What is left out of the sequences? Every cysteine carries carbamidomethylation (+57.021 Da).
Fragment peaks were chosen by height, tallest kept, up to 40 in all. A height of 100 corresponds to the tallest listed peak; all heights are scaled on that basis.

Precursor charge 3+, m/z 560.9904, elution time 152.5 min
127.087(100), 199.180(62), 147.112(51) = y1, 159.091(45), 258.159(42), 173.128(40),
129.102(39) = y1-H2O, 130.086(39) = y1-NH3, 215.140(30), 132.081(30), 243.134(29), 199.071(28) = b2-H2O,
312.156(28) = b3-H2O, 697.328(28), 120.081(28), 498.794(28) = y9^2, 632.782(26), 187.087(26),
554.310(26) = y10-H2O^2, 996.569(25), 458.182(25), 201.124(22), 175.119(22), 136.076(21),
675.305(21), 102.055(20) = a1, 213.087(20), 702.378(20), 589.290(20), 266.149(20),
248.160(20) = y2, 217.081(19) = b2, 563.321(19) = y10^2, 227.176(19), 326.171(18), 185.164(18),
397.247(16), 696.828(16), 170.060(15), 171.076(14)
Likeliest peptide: ESLIIETVNHLLATK (probable)
Precursor mass error: +2.1 ppm
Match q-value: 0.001
Measured neutral mass: 1679.949 Da

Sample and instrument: The protein sample was treated with trypsin for digestion. Run on Q Exactive, fragmented with HCD.